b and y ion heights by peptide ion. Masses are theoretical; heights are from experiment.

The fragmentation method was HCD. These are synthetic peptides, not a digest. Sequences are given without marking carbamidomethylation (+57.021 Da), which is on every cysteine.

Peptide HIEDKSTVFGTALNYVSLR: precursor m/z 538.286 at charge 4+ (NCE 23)
175.119 = 46 y1
188.121 = 6 y3^2
237.655 = 63 y4^2
251.150 = 43 b2
288.203 = 44 y2
319.187 = 93 y5^2
375.235 = 999 y3
380.193 = 5 b3
405.872 = 8 b11^3
406.201 = 4 b7^2
429.551 = 21 b12^3
432.751 = 22 y7^2
455.735 = 31 b8^2
467.245 = 47 b13^3
474.303 = 701 y4
495.220 = 9 b4
505.260 = 26 b14^3
529.269 = 42 b9^2
557.780 = 24 b10^2
559.614 = 67 b15^3
608.304 = 87 b11^2
623.315 = 6 b5
637.367 = 380 y5
643.822 = 661 b12^2
700.364 = 288 b13^2
751.410 = 301 y6
757.386 = 560 b14^2
838.918 = 120 b15^2
864.494 = 8 y7
910.463 = 10 b8

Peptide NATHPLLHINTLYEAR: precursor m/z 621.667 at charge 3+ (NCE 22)
186.087 = 176 b2
246.156 = 413 y2
424.194 = 254 b4
442.741 = 430 b8^2
490.264 = 80 y8^2
499.283 = 334 b9^2
538.262 = 219 y4
556.304 = 251 b10^2
558.793 = 70 y9^2
606.828 = 283 b11^2
615.336 = 56 y10^2
651.346 = 98 y5
663.370 = 86 b12^2
720.404 = 999 y12^2
752.394 = 189 y6
788.933 = 558 y13^2
809.423 = 372 b14^2
839.457 = 401 y14^2
866.437 = 531 y7
884.474 = 152 b8
979.521 = 174 y8

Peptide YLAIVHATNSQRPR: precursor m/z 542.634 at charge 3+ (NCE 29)
175.119 = 5 y1
272.172 = 15 y2
277.155 = 164 b2
348.192 = 119 b3
379.207 = 2 y6^2
429.731 = 19 y7^2
461.276 = 20 b4
465.249 = 58 y8^2
533.779 = 259 y9^2
560.344 = 5 b5
583.313 = 383 y10^2
639.855 = 215 y11^2
675.373 = 999 y12^2
697.403 = 4 b6
731.916 = 149 y13^2
858.454 = 3 y7
929.491 = 7 y8

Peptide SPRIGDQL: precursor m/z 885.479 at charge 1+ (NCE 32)
341.193 = 77 b3
545.293 = 38 y5
626.326 = 999 b6
701.394 = 98 y6
754.384 = 50 b7
798.447 = 21 y7

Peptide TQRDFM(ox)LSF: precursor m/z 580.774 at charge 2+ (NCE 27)
166.086 = 615 y1
230.114 = 77 b2
253.118 = 999 y2
324.659 = 40 b5^2
386.215 = 70 b3
398.176 = 813 b6^2
454.718 = 345 b7^2
498.234 = 673 b8^2
501.242 = 84 b4
513.238 = 30 y4
648.310 = 184 b5
660.306 = 4 y5
795.345 = 778 b6
908.429 = 666 b7
931.434 = 121 y7
995.461 = 278 b8
1059.493 = 6 y8

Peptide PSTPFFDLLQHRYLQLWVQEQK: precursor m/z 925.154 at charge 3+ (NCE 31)
147.113 = 175 y1
185.092 = 299 b2
275.171 = 168 y2
286.140 = 295 b3
404.214 = 121 y3
532.273 = 213 y4
631.341 = 203 y5
745.909 = 77 y11^2
792.356 = 45 b7
814.439 = 146 y12^2
817.420 = 221 y6
858.449 = 344 b14^2
878.468 = 76 y13^2
922.478 = 77 b15^2
930.504 = 117 y7
935.010 = 84 y14^2
979.020 = 120 b16^2
991.552 = 200 y15^2
1049.066 = 203 y16^2
1058.563 = 120 y8
1072.060 = 57 b17^2
1122.600 = 378 y17^2
1171.647 = 102 y9
1185.623 = 59 b19^2
1196.134 = 135 y18^2
1244.660 = 999 y19^2
1250.145 = 57 b20^2
1295.184 = 92 y20^2
1334.710 = 63 y10
1338.700 = 155 y21^2

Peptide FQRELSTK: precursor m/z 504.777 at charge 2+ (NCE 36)
147.113 = 999 y1
248.160 = 291 y2
276.134 = 73 b2
335.193 = 90 y3
561.278 = 314 b4
674.362 = 456 b5
761.394 = 445 b6
862.442 = 105 b7

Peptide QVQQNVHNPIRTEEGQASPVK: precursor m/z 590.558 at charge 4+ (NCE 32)
147.113 = 213 y1
228.134 = 103 b2
246.181 = 24 y2
343.234 = 204 y3
356.193 = 37 b3
430.266 = 79 y4
471.256 = 18 y13^3
501.303 = 67 y5
554.957 = 145 y15^3
587.980 = 39 y16^3
601.312 = 18 y11^2
620.310 = 31 b16^3
625.994 = 157 y17^3
657.854 = 19 y12^2
657.855 = 19 b11^2
668.680 = 126 y18^3
686.383 = 49 y7
697.363 = 57 b6
706.381 = 999 y13^2
744.389 = 57 y20^3
763.402 = 391 y14^2
815.426 = 36 y8
831.932 = 263 y15^2
837.421 = 56 b14^2
865.932 = 21 b15^2
881.466 = 35 y16^2
938.487 = 36 y17^2
1002.516 = 22 y18^2